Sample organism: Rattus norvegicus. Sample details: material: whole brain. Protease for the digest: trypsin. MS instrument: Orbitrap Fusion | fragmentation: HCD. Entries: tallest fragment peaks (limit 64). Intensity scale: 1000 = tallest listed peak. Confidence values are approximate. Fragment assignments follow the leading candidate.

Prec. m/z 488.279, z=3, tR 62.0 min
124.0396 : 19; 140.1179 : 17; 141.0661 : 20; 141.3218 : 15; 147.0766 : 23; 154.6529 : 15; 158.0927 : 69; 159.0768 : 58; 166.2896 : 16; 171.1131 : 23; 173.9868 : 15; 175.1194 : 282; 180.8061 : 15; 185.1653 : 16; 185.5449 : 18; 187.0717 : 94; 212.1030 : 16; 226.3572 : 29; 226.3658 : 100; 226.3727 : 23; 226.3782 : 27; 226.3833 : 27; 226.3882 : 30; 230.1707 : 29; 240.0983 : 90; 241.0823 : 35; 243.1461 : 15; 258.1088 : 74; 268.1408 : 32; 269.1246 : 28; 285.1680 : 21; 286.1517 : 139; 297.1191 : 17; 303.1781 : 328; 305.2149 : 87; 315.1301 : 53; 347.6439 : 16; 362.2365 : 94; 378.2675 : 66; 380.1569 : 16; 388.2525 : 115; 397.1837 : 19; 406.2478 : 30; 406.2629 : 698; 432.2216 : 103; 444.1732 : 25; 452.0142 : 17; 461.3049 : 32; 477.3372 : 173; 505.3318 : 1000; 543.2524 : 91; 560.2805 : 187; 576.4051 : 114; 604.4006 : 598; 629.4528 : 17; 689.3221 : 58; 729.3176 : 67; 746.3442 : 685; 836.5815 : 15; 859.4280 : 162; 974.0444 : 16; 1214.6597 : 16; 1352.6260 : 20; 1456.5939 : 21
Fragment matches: y1-NH3 (158.0927); internal GE-CO (159.0768); internal IG (171.1131); y1 (175.1194); internal GE (187.0717); internal EQ-H2O (240.0983); internal EQ (258.1088); y2-H2O (285.1680); y2-NH3 (286.1517); internal GEQ-H2O (297.1191); y2 (303.1781); tag ion (305.2149); internal GEQ (315.1301); a1 (378.2675); b1 (406.2629); y3 (432.2216); internal GEQE (444.1732); a2 (477.3372); b2 (505.3318); y4-NH3 (543.2524); y4 (560.2805); a3 (576.4051); b3 (604.4006); y5 (689.3221); y6-NH3 (729.3176); y6 (746.3442); y7 (859.4280)
Suggested sequence: [TMTpro]-TVVIGEQEQR
Confidence in the match: high
Other candidates: nothing close
Calculated mass: 1461.8112 Da | Share of listed intensity explained: 84% | Bonds covered: 9 of 9 | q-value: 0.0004 | Precursor neutral mass: 1461.815 Da | Order not fixed by the main ion series: none